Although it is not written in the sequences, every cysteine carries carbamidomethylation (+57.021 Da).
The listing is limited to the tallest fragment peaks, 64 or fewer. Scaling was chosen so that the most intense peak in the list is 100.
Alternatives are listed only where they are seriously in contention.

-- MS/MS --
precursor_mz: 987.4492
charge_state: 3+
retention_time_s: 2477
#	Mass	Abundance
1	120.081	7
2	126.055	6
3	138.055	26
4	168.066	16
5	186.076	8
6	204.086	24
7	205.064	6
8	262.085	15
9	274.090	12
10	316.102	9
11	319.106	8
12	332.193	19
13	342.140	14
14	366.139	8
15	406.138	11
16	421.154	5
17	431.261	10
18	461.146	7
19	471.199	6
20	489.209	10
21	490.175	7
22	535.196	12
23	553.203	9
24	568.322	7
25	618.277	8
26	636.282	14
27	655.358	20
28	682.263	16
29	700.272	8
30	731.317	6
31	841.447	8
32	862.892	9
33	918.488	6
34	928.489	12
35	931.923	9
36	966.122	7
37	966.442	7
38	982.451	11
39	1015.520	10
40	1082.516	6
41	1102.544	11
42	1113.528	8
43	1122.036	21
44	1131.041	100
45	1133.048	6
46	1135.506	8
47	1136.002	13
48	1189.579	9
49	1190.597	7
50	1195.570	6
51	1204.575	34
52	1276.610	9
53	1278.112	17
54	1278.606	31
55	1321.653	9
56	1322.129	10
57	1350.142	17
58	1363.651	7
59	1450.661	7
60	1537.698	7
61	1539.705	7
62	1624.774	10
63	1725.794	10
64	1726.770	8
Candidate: GGM[Oxidation]GSFFPSLTHTSSSSSSSSSSVSHVGGAK
Reliability: very strong, 99%
PTMs: oxidation on M3; Monoisotopic mass: 2959.3254 Da; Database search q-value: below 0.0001; Protein: Fibrinogen C-terminal domain-containing protein (fga, A0A8C4DM08); Protein positions: 377-407; Measured neutral mass: 2959.326 Da
Fragment assignments: 1131.04 is y24++, 1204.58 is y25++, 1278.61 is y26++ isotope, 1122.04 is y24-H2O++, 655.36 is y7, 332.19 is y4, 1278.11 is y26++, 1350.14 is y28++, 682.26 is b7-H2O, 262.09 is b3, 636.28 is b7-CH4SO, 342.14 is b5-CH4SO, 535.20 is b6-H2O, 928.49 is y10, 1102.54 is y12, 982.45 is y21++, 406.14 is b5, 1725.79 is y19, 489.21 is b6-CH4SO, 431.26 is y5, 1015.52 is y11, 1189.58 is y13, 931.92 is y20++, 553.20 is b6, 1276.61 is y14, 841.45 is y9, 618.28 is b12++, 700.27 is b7, 319.11 is b4, 1537.70 is y17, 1363.65 is y15, 1450.66 is y16, 568.32 is y6, 120.08 is F immonium, 966.12 is prec-CH4SO+++, 205.06 is internal GM[Oxidation], 1082.52 is y23++, 1195.57 is y25-H2O++

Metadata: The sample was taken from Dicentrarchus labrax. The sample: material: blood serum. Proteins were proteolysed with trypsin. What were the spectra measured on? Orbitrap Exploris 480.